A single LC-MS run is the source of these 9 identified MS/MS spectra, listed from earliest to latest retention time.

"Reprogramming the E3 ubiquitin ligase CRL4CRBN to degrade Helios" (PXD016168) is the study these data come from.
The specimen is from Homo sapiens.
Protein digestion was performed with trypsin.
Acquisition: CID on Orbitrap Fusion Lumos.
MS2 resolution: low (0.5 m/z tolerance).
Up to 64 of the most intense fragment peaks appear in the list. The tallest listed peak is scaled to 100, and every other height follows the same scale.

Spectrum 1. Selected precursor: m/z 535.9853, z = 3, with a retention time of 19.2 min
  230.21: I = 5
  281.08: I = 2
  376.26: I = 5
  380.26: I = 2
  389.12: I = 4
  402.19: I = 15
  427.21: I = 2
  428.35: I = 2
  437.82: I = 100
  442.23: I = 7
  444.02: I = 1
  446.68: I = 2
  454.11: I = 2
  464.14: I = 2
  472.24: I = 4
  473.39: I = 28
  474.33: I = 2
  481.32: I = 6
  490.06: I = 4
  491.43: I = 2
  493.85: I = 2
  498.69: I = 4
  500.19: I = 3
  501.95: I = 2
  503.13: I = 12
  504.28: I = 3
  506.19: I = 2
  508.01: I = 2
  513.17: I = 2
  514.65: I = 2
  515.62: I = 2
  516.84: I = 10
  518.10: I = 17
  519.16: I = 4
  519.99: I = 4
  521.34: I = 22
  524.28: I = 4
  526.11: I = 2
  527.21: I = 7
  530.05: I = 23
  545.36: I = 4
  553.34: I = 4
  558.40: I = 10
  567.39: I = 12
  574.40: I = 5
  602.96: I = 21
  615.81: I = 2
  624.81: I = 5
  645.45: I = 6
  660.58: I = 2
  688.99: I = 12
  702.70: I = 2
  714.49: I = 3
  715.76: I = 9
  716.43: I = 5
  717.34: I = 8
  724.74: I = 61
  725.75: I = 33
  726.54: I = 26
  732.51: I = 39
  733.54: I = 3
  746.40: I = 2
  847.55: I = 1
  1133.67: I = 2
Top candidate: (+229.16)-GDK(+229.16)N(+0.98)SATPK(+229.16)
Assignment confidence: 99%
Precursor error: -0.1 ppm
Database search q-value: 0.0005
Source protein: FYN-binding protein 1 (FYB1, O15117)
Protein positions: 335-343
Precursor neutral mass: 1604.934 Da
Annotation: y1 376.26; b2 402.19; b4²⁺ 437.82; b5-H2O²⁺ 472.24; y2 473.39; y2 isotope 474.33; b5²⁺ 481.32; b6²⁺ 516.84; precursor-H2O³⁺ 530.05; b7-H2O²⁺ 558.40; b7²⁺ 567.39; y3 574.40; y7²⁺ 602.96; b8²⁺ 615.81; y4 645.45; y5-H2O 714.49; y5 732.51; y5 isotope 733.54; y6 847.55; b7 1133.67

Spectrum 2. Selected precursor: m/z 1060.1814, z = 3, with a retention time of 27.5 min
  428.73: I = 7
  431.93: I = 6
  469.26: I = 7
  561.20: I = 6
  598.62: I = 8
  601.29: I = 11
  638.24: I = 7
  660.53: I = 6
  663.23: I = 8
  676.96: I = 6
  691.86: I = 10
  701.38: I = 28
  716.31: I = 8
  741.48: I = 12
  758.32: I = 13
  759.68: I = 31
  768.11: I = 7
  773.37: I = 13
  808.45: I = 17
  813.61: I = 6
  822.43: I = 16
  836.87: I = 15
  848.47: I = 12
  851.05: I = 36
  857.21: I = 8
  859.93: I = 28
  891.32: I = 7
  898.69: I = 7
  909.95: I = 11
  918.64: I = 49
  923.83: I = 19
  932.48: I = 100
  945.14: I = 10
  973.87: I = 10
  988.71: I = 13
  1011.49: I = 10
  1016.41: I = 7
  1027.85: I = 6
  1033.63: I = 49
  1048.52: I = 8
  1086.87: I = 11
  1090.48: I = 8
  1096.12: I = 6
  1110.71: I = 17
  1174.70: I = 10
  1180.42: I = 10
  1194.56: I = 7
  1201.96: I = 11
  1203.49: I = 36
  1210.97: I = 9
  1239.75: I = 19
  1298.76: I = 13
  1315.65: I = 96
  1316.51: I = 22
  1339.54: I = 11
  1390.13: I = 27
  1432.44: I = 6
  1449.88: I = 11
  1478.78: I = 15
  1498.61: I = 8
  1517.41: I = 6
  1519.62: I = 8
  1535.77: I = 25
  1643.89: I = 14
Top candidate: (+229.16)-SQQQGPPSGPQQGHGYPGQPYGSQTPQR
Assignment confidence: 90%
Precursor error: +1.4 ppm
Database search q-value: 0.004
Source protein: AT-rich interactive domain-containing protein 1A (ARID1A, O14497)
Protein positions: 402-429
Precursor neutral mass: 3177.522 Da
Annotation: b4 701.38; y6 716.31; b5-NH3 741.48; b5 758.32; y7 773.37; b14-H2O²⁺ 813.61; b14²⁺ 822.43; y15²⁺ 836.87; b15²⁺ 851.05; b16²⁺ 932.48; y9-NH3 1016.41; y9 1033.63; b21-H2O²⁺ 1194.56; b21²⁺ 1203.49; y23²⁺ 1210.97; y24²⁺ 1239.75; y12 1315.65; y12 isotope 1316.51; b24²⁺ 1339.54; b25²⁺ 1390.13; b12 1449.88; y13 or a13 1478.78; y14 1535.77; b14 1643.89

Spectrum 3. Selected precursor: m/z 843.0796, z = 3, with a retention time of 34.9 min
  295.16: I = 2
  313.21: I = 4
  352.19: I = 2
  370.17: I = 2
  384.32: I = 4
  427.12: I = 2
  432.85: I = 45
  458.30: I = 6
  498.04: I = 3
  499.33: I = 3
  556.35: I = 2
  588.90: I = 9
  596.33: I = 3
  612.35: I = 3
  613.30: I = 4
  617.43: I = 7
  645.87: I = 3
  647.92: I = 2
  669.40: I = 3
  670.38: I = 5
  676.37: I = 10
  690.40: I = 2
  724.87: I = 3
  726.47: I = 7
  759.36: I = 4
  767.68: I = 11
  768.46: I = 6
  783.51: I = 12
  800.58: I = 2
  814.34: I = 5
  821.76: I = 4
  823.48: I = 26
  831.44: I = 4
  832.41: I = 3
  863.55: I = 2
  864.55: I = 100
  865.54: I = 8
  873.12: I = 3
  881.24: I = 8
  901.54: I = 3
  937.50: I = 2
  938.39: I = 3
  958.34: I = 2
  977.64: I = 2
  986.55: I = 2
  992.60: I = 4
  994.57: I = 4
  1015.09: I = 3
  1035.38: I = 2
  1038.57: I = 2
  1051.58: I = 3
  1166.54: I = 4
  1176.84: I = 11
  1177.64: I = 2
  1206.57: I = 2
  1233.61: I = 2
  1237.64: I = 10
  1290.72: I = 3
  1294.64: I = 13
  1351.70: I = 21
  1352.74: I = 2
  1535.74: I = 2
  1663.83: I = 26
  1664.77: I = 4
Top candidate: (+229.16)-GGGGPGGGGPGGGS(+27.99)AGGPSQPPGGGGPGIR
Assignment confidence: 90%
Precursor error: +0.3 ppm
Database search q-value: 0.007
Source protein: Far upstream element-binding protein 2 (KHSRP, Q92945)
Protein positions: 41-70
Precursor neutral mass: 2526.217 Da
Annotation: y10²⁺ 432.85; b4 458.30; y5 499.33; y6 556.35; y13²⁺ 588.90; y7-NH3 596.33; b6 612.35; y7 613.30; y14²⁺ 617.43; y15²⁺ 645.87; b7 669.40; y8 670.38; b17²⁺ 676.37; b18²⁺ 724.87; b8 726.47; y18²⁺ 767.68; b9 783.51; b20-H2O²⁺ 823.48; y10 864.55; y10 isotope 865.54; y21²⁺ 873.12; y22²⁺ 901.54; b11 937.50; b24²⁺ 986.55; y11 992.60; b12 994.57; b25²⁺ 1015.09; b13 1051.58; b14 1166.54; y13 or b29²⁺ 1176.84; y14 1233.61; b15 1237.64; y15 1290.72; b16 1294.64; b17 1351.70; b17 isotope 1352.74; b19 1535.74; b20 1663.83; b20 isotope 1664.77

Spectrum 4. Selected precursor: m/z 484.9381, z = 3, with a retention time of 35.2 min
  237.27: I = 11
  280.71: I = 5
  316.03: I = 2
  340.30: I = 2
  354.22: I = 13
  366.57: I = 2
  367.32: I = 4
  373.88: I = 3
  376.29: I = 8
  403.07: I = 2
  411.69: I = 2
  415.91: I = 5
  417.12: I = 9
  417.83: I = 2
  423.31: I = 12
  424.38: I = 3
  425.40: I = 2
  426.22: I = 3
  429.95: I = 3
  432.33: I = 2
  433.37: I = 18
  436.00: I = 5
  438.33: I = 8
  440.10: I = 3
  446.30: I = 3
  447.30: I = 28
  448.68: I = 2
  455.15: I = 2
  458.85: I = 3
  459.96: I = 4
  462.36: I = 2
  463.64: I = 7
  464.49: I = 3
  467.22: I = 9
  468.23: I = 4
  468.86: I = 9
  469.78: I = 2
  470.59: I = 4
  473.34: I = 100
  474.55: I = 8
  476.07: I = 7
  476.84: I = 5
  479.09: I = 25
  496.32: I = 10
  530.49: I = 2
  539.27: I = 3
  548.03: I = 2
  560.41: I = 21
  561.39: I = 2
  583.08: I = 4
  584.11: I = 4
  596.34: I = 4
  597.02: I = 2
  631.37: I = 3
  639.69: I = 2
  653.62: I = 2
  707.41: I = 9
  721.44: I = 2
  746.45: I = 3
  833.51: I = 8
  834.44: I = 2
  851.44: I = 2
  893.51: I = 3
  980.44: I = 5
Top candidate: (+229.16)-HQ(+0.98)PNWSPK(+229.16)
Assignment confidence: 95%
Precursor error: -0.2 ppm
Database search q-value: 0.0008
Source protein: Adenosine deaminase (ADA, P00813)
Protein positions: 157-164
Precursor neutral mass: 1451.792 Da
Annotation: y2²⁺ 237.27; y3²⁺ 280.71; b4²⁺ 354.22; b1 367.32; y4²⁺ 373.88; y1 376.29; b5-H2O²⁺ 438.33; b5²⁺ 447.30; y2 473.34; b2 496.32; b7²⁺ 539.27; y3 560.41; y3 isotope 561.39; b4 707.41; y4 746.45; b5 893.51; b6 980.44

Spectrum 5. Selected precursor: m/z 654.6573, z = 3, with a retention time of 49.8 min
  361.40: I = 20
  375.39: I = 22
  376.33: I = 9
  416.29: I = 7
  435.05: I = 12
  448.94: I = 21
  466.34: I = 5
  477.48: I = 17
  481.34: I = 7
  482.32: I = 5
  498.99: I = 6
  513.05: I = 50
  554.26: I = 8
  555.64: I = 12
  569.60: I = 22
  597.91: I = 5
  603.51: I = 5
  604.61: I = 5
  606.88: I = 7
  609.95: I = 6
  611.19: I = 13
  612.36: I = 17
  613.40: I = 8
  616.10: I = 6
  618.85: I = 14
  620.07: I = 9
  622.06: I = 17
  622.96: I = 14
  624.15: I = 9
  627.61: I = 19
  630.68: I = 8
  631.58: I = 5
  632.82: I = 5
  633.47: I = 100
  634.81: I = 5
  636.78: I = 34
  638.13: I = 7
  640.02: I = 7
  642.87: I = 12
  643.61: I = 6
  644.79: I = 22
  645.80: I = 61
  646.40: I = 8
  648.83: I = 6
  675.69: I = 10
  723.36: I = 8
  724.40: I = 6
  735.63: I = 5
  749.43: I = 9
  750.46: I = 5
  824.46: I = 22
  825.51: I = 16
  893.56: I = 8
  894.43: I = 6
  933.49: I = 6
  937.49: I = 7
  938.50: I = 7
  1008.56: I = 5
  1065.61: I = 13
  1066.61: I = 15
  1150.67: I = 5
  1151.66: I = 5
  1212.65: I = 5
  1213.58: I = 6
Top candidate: (+229.16)-NHMHFGAITC(+57.02)AM(+15.99)GIR with an M+1 precursor
Assignment confidence: 99%
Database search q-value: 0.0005
Source protein: FACT complex subunit SPT16 (SUPT16H, Q9Y5B9)
Protein positions: 264-278
Precursor neutral mass: 1960.950 Da (M+1 peak)
Annotation: b4²⁺ 375.39; b5²⁺ 448.94; b6²⁺ 477.48; b2 481.34; b7²⁺ 513.05; b8²⁺ 569.60; y11²⁺ 606.88; b3 612.36; b3 isotope 613.40; y12²⁺ 675.69; y6 723.36; b11²⁺ 735.63; b4 749.43; b4 isotope 750.46; y7 824.46; y8 937.49; y9 1008.56; y10 1065.61; y11 1212.65

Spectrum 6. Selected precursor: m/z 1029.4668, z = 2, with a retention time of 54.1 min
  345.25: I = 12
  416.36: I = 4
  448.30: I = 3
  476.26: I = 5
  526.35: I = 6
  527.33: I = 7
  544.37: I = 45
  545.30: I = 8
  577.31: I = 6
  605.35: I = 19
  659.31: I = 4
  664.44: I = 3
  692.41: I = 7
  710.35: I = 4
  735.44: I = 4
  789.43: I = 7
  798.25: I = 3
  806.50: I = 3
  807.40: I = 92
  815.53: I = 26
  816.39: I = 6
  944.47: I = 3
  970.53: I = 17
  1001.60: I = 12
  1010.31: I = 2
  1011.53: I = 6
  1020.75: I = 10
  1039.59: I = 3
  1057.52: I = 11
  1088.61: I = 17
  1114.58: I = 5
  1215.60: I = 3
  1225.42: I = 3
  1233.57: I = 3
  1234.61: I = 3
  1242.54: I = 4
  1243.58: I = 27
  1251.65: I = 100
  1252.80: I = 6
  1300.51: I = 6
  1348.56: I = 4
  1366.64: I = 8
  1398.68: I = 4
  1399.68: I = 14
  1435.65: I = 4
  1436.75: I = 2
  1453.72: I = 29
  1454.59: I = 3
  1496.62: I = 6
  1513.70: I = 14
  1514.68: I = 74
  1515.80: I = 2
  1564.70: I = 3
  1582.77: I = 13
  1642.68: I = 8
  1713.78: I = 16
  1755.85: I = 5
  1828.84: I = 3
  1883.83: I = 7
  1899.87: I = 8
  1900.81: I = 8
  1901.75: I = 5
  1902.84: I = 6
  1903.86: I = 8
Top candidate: (+229.16)-DMESDYSGQ(+0.98)GVDQLQR
Assignment confidence: 98%
Precursor error: -1.0 ppm
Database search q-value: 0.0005
Source protein: Thymidylate synthase (TYMS, P04818)
Protein positions: 148-163
Precursor neutral mass: 2056.919 Da
Annotation: b1 345.25; y3 416.36; a2 448.30; b2 476.26; y4-H2O 526.35; y4-NH3 527.33; y4 544.37; y4 isotope 545.30; a3 577.31; b3 605.35; y5 659.31; a4 664.44; b4 692.41; b5-H2O 789.43; b5 807.40; y7 815.53; y7 isotope 816.39; y8 944.47; b6 970.53; y9 1001.60; precursor-H2O²⁺ 1020.75; b7-H2O 1039.59; b7 1057.52; y10 1088.61; b8 1114.58; a9 1215.60; y11-H2O 1233.57; y11-NH3 1234.61; b9 1243.58; y11 1251.65; y11 isotope 1252.80; b10 1300.51; y12 1366.64; b11 1399.68; y13-H2O 1435.65; y13 1453.72; y13 isotope 1454.59; b12-H2O 1496.62; b12 1514.68; b12 isotope 1515.80; y14-H2O 1564.70; y14 1582.77; b13 1642.68; y15 1713.78; b14 1755.85; b15 1883.83

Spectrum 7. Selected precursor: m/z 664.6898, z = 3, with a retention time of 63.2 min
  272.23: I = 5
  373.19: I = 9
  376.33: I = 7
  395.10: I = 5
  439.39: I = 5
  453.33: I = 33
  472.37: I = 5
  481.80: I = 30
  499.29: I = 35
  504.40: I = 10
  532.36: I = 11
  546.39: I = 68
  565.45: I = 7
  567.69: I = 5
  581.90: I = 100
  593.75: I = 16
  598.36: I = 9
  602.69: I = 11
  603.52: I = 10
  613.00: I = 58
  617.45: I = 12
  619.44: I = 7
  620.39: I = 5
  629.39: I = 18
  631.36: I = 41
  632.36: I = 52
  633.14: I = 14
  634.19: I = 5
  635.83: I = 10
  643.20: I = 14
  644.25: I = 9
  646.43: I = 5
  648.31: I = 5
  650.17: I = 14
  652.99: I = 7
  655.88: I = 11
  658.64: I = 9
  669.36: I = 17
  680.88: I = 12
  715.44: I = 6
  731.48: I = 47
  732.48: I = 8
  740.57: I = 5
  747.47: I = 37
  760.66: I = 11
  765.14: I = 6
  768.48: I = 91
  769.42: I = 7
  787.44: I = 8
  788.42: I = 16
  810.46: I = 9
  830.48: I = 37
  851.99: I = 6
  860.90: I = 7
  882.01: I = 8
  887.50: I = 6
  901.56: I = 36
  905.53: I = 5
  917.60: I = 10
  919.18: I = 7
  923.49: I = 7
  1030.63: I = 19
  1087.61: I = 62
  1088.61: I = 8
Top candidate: (+229.16)-PGDVAVHGEAVVC(+57.02)VTPR
Assignment confidence: 99%
Precursor error: +0.7 ppm
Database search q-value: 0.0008
Source protein: DNA-directed RNA polymerase III subunit RPC1 (POLR3A, O14802)
Protein positions: 1162-1178
Precursor neutral mass: 1991.048 Da
Annotation: y2 272.23; y3 373.19; b7²⁺ 453.33; y4 472.37; b8²⁺ 481.80; b3 499.29; b9²⁺ 546.39; b10²⁺ 581.90; b4 598.36; y11²⁺ 613.00; b11²⁺ 631.36; y5 632.36; b5 669.36; b12²⁺ 680.88; y6 731.48; y6 isotope 732.48; y14²⁺ 747.47; b6 768.48; b6 isotope 769.42; b14²⁺ 810.46; y7 830.48; b15-H2O²⁺ 851.99; b15²⁺ 860.90; b7-H2O 887.50; y8 901.56; b7 905.53; y9 1030.63; y10 1087.61; y10 isotope 1088.61

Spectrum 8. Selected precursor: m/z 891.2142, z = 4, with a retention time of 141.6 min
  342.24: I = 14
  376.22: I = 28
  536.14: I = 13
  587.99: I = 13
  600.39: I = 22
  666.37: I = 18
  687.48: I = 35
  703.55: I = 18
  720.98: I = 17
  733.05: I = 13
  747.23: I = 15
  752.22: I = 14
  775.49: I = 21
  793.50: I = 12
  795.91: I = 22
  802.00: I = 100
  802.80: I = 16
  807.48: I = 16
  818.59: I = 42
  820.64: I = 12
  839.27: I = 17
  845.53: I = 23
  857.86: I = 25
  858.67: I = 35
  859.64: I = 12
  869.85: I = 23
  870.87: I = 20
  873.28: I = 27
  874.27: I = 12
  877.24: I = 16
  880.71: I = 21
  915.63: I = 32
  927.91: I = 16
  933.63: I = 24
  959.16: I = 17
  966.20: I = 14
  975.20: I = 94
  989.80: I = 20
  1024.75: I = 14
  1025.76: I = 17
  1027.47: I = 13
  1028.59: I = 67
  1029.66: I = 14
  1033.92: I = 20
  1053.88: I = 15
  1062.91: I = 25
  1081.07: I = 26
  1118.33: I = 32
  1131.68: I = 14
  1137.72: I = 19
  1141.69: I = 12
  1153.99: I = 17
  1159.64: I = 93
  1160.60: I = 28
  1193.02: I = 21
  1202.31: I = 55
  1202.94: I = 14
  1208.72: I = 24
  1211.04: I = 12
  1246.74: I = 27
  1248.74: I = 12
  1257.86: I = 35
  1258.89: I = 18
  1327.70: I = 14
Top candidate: (+229.16)-LQESPEDMPAGQTPHTVILFAHN(+0.98)DLVDK(+229.16)
Assignment confidence: 98%
Precursor error: +1.4 ppm
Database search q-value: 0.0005
Source protein: DNA replication licensing factor MCM4 (MCM4, P33991)
Protein positions: 354-381
Precursor neutral mass: 3560.828 Da
Annotation: y1 376.22; b3 600.39; b4 687.48; y4 703.55; y20³⁺ 802.00; y5 818.59; b23³⁺ or b15-H2O²⁺ 915.63; y6 933.63; b16-H2O²⁺ or y15-H2O²⁺ 966.20; b16²⁺ or y15²⁺ 975.20; b17²⁺ or b26³⁺ 1024.75; y16²⁺ 1025.76; b7 1028.59; b7 isotope 1029.66; y18²⁺ 1118.33; a8 1131.68; b19²⁺ 1137.72; y8 1141.69; y19²⁺ 1153.99; b8 1159.64; b8 isotope 1160.60; y20²⁺ 1202.31; b21²⁺ 1246.74; b10 1327.70

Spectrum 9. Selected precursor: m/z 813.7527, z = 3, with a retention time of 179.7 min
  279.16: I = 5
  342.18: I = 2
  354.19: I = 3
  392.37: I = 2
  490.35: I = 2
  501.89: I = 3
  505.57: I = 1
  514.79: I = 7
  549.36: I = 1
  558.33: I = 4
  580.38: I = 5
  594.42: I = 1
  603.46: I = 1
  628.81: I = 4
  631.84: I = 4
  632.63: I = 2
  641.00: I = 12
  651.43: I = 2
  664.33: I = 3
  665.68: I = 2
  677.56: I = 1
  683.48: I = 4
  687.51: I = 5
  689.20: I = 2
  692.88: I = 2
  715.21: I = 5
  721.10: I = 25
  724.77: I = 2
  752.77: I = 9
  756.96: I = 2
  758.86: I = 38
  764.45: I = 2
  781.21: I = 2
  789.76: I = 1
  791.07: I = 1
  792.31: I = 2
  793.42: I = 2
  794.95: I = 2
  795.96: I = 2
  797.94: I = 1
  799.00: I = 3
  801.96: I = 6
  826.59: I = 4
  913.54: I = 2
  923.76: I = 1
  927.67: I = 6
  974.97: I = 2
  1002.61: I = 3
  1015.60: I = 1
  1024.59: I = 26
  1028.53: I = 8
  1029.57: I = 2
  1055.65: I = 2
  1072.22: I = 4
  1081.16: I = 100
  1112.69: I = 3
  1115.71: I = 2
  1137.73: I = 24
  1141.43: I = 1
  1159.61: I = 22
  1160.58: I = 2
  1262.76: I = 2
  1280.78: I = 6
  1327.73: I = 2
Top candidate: (+229.16)-LQESPEDMPAGQTPHTVILF
Assignment confidence: 99%
Precursor error: +0.3 ppm
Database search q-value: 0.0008
Source protein: DNA replication licensing factor MCM4 (MCM4, P33991)
Protein positions: 354-373
Precursor neutral mass: 2438.236 Da
Annotation: y2 279.16; y12²⁺ 641.00; b10²⁺ 664.33; b4 687.51; y7 826.59; y8 927.67; b17²⁺ 1024.59; b7 1028.53; b7 isotope 1029.57; b18-H2O²⁺ 1072.22; b18²⁺ 1081.16; y10 1112.69; b19²⁺ 1137.73; b8 1159.61; b8 isotope 1160.58; y12 1280.78